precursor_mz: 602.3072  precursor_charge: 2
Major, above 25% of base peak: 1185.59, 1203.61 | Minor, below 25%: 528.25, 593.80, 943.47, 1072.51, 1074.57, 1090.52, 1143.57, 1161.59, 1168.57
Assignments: 1074.57: y8, 943.47: b7, 1072.51: b8 +E, 528.25: b8-NH3++, 593.80: prec-NH3++, 1203.61: prec
Matches:
#1 ERRERSEEL: 90%
Monoisotopic mass: 1202.6004 Da
Precursor error: -0.4 ppm
Intensity explained: 75%
Bond coverage: 3 of 8
Source protein: Cytoglobin (CYGB, Q8WWM9)
Taxon: Homo sapiens
Observed mass: 1202.600 Da
Stretches of unproven order: R2-E7

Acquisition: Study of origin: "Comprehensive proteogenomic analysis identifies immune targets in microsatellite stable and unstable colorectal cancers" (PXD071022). Derived from Homo sapiens. Conditions of this sample: material: primary tumor tissue (colon); clinical group: colorectal adenocarcinoma; extract: HLA class I peptides (W6/32 immunoprecipitation). No digest: the peptides were measured without adding a protease. These spectra were measured on Orbitrap Ascend.